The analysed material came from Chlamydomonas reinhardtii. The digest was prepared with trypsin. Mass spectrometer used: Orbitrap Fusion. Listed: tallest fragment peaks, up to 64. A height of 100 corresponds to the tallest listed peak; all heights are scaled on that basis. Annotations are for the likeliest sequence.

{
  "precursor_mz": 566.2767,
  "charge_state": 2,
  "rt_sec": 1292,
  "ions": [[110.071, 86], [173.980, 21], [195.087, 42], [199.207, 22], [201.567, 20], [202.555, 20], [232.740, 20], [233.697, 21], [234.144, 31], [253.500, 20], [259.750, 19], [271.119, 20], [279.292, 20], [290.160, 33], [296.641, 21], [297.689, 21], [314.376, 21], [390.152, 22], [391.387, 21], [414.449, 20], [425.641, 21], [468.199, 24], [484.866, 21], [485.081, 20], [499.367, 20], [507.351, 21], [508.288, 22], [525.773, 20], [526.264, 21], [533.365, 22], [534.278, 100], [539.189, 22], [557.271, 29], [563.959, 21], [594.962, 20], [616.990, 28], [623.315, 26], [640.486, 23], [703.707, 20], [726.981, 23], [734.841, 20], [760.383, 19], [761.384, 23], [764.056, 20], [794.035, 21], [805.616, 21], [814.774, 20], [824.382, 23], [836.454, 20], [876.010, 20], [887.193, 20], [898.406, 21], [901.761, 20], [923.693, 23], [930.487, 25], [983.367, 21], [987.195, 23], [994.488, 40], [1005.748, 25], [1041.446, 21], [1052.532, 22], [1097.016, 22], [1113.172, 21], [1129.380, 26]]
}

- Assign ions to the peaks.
  110.071 = imm(H), 195.087 = b2, 234.144 = y2, 290.160 = b3-H2O, 508.288 = b5, 534.278 = p-CH4SO^2+, 557.271 = p-H2O^2+, 623.315 = b6, 760.383 = y7-CH4SO, 824.382 = y7, 898.406 = b8, 930.487 = y9-CH4SO, 994.488 = y9

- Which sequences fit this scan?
  HGLTVDM[Oxidation]QSK
Est. probability: 0.99
Other possibilities: none

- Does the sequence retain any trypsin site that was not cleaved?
  None.

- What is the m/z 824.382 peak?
  m/z 824.382 is labelled y7, which refers to the last 7 residues (TVDMQSK), charge 1+.

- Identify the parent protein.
  Bifunctional lysine-specific demethylase and histidyl-hydroxylase (CHLRE_07g356600v5, A0A2K3DLP9), residues 350 to 359.

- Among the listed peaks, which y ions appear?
  y2, y7 and y9.